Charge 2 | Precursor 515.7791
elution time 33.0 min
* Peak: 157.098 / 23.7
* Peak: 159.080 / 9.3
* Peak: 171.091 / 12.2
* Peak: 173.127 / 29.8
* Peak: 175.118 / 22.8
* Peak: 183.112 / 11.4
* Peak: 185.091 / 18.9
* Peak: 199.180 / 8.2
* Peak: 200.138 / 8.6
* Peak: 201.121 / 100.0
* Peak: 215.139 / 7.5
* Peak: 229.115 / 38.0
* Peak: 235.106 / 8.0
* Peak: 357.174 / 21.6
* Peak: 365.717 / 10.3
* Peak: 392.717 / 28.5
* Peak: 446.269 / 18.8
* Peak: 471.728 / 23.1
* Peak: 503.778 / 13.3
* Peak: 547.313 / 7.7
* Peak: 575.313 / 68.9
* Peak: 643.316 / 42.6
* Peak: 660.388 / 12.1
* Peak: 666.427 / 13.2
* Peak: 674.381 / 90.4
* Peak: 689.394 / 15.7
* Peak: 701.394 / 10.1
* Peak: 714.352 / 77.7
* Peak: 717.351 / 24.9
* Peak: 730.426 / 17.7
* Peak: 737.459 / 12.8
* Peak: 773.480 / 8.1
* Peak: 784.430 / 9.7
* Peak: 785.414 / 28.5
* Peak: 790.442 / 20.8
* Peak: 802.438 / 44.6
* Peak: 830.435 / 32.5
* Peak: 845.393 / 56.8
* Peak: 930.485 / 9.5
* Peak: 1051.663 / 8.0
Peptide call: DLQVESLAR (fairly confident, 95%)
PTMs: none; Elemental formula: C43H75N13O16; Monoisotopic mass: 1029.5455 Da; Precursor error: -1.8 ppm; Intensity explained: 43%; Bond coverage: 5 of 8; Observed mass: 1029.544 Da; Residues the ladder does not order: D1-L2, S6-A8
Annotation: a2 201.121; y6 674.381; y5 575.313; y7 802.438; b2 229.115; y7-H2O 2+ 392.717; y1 175.118; b3 357.174; y4 446.269; y7-H2O 784.430

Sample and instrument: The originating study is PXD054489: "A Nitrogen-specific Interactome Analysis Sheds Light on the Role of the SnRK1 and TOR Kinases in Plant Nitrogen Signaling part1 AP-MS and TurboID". The biological source of the sample is Arabidopsis thaliana. The study maps nitrogen-dependent interactomes of the SnRK1 and TOR kinase complexes in Arabidopsis PSB-D cell suspension cultures. Bait fusions were analysed by GSrhino affinity purification or TurboID proximity labeling, in triplicate, under 48 h nitrogen starvation or after 1 mM KNO3 repletion (15 min or 1 h), with wild-type or GFP-TurboID negative controls. The sample: strain: PSB-D cell culture; material: cell suspension culture cells. Protease for the digest: trypsin. Source instrument: Q Exactive.